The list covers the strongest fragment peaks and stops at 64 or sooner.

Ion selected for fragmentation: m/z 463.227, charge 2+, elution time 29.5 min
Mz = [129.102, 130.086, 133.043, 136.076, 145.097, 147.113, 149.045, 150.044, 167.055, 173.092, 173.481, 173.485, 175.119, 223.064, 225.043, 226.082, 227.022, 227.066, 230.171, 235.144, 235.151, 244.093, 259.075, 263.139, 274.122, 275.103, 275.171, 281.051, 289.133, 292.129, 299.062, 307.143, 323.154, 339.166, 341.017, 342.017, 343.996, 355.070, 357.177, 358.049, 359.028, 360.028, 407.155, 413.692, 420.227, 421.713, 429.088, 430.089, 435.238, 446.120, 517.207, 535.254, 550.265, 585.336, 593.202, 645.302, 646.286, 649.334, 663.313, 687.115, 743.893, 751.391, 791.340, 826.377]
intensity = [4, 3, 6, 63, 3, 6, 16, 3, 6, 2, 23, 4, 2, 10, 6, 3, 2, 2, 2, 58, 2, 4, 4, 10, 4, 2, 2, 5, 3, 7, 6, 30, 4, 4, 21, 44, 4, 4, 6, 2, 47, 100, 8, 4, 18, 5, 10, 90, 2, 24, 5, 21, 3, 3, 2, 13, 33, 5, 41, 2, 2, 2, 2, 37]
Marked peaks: y(1) +K (147.113) | y(2) +C[Carbamidomethyl] (307.143) | y(3) +L (420.227) | y(4) +D (535.254) | y(5) +Q (663.313) | y(6) +Y (826.377) | y(6)++ (413.692) | b(2) +VY (263.139) | y(1)-H2O (129.102) | y(1)-NH3 (130.086) | y(2)-H2O (289.133) | y(5)-H2O (645.302) | y(5)-NH3 (646.286) | y(5)-H2O++ (323.154) | a(2) (235.144) | internal QDL (357.177) | internal YQD (407.155) | internal QDLC[Carbamidomethyl] (517.207) | immonium C(cam) (133.043) | immonium Y (136.076)
What it could be:
1. VYQDLC[Carbamidomethyl]K (0.99)
Mods: carbamidomethylation on C6 | Elemental formula: C40H64N10O13S | Calculated mass: 924.4375 Da | Protein: Uroporphyrinogen decarboxylase (CHLRE_11g467700v5, A8JC21) | Observed mass: 924.439 Da

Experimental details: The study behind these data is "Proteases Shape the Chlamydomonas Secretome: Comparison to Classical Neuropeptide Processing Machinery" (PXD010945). The origin of the sample is Chlamydomonas reinhardtii. Sample details: material: soluble secretome of mating gametes; extract: SDS-PAGE gel slice, tryptic digest. Peptides were generated by digestion with trypsin. Which instrument and fragmentation? Orbitrap Fusion and HCD.